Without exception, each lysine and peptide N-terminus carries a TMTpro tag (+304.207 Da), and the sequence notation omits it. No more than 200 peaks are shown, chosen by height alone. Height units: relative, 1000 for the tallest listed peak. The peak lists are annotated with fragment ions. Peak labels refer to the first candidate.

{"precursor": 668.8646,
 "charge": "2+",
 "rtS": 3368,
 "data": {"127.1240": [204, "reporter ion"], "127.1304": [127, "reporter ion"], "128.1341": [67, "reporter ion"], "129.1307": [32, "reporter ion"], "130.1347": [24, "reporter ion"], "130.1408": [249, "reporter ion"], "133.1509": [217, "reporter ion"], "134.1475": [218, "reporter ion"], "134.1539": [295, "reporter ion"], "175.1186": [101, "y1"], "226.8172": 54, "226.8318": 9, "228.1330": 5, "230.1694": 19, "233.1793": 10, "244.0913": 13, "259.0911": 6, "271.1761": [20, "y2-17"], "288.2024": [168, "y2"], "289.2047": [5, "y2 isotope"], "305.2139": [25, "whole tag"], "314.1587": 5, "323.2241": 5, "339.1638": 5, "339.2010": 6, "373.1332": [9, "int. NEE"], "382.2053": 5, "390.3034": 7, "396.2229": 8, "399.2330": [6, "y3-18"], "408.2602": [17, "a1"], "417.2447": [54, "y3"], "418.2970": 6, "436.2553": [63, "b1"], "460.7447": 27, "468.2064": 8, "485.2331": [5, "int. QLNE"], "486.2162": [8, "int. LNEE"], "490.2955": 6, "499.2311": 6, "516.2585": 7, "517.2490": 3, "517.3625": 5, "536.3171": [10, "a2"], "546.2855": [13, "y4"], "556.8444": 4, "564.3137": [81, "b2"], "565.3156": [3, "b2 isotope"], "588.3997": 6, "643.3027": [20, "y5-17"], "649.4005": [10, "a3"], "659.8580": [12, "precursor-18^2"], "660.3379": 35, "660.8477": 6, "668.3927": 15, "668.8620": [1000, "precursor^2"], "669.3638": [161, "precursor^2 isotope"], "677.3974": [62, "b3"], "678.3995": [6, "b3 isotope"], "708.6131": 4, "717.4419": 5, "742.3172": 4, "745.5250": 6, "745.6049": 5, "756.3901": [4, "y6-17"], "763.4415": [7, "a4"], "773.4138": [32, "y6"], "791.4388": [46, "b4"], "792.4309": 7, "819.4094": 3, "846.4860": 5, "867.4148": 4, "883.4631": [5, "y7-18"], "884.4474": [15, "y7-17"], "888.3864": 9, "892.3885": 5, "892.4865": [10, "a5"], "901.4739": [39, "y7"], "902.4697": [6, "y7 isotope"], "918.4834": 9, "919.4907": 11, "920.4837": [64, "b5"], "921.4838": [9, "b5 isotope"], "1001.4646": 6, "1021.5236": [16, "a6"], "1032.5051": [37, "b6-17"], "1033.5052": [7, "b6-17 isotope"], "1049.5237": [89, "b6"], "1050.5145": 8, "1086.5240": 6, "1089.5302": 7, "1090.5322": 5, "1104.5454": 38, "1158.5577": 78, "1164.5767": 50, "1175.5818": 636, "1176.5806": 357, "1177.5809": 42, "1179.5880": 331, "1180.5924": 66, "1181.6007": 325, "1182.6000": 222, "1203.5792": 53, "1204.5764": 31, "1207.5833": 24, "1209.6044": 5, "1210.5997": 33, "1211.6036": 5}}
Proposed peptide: MQLNEELR
How sure: secure, 99%
Lower-ranked matches: none
Modifications: only the fixed ones; Formula: C50[13C]7H98N14[15N]2O18S; Calculated monoisotopic mass: 1335.7141 Da; Share of listed intensity explained: 58%; Backbone bonds with an ion: 7 of 7; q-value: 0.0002; Observed mass: 1335.715 Da

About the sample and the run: Peptides were produced with trypsin as the protease. Spectrometer: Orbitrap Fusion Lumos.